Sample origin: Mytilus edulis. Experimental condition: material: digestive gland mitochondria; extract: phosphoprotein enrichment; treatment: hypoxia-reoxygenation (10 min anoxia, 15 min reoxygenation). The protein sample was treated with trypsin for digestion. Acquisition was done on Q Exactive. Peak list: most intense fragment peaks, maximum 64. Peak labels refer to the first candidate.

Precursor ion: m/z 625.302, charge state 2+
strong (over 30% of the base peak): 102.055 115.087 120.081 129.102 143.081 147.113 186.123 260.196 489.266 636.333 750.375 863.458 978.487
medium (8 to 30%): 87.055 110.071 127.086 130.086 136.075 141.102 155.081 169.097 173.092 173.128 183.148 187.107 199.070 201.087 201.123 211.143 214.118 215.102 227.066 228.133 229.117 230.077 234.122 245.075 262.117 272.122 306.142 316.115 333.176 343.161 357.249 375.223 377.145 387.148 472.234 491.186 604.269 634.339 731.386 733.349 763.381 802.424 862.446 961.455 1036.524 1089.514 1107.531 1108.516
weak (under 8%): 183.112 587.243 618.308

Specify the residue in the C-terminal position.
Lysine, written K.

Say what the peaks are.
a2 = 115.087; b2 = 143.081; y6 = 750.375; y5 = 636.333; y8 = 978.487; y7 = 863.458; y2 = 260.196; y1 = 147.113; E immonium = 102.055; y1-H2O = 129.102; y4 = 489.266; F immonium = 120.081; y9 = 1107.531; y1-NH3 = 130.086; internal ED = 245.075; internal AED = 316.115; internal AE-CO = 173.092; internal NFND = 491.186; internal DL-CO = 201.123; internal DLN = 343.161; y6-NH3 = 733.349; internal AE = 201.087; b4 = 387.148; internal FND = 377.145; y3 = 375.223; internal ED-H2O = 227.066; internal DL = 229.117; internal ND = 230.077; internal NF = 262.117; y9-H2O = 1089.514; internal LN = 228.133; y4-NH3 = 472.234; N immonium = 87.055; b3 = 272.122; internal NF-CO = 234.122; y8-NH3 = 961.455

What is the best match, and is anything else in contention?
AAEDLNFNDLK
Conf.: fairly high, 90%

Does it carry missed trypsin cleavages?
No site was missed.

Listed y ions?
y1, y2, y3, y4, y5, y6, y7, y8 and y9.

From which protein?
Protein SSUH2 homolog (MEDL_4094, A0A8S3Q1J0), residues 235 to 245 (other genes whose proteins hold it: 1).

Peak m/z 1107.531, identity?
m/z 1107.531 is due to y9, that is, the last 9 residues (EDLNFNDLK), charge 1+.